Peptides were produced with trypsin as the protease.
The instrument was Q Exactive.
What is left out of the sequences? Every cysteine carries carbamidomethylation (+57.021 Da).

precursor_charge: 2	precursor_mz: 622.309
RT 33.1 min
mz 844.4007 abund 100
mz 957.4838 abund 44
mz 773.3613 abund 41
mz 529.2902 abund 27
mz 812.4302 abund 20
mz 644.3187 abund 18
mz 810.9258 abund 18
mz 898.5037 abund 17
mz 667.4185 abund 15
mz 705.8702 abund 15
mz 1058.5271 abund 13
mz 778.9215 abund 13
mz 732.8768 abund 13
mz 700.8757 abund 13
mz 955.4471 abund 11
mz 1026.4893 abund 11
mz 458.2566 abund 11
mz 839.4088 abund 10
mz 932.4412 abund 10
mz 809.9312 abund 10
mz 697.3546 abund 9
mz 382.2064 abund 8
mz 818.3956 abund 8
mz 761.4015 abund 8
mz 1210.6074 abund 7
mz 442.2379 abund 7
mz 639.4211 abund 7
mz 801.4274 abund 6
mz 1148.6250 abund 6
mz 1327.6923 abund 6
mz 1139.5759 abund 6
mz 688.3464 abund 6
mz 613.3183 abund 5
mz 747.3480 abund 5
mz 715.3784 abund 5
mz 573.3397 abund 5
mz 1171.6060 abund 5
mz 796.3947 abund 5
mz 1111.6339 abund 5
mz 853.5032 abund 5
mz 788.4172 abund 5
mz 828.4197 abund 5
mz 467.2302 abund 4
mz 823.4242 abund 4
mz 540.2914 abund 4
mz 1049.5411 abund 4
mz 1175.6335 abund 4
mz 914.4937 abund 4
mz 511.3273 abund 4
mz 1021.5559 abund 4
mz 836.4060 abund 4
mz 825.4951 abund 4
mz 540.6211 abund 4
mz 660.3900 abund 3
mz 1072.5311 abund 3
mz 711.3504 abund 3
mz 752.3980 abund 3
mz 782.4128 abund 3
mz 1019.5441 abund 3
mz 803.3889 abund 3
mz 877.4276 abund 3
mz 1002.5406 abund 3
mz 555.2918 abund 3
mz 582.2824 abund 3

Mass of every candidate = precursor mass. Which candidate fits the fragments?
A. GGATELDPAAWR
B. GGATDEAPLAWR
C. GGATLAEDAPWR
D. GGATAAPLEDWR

C
Matched b and y ions: 2 for A, 2 for B, 7 for C and 2 for D.

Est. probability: 99%
Peak labels: b5-H2O 382.2064, y3 458.2566, y4 529.2902, y5 644.3187, y6 773.3613, y7 844.4007, y8 957.4838, y9 1058.5271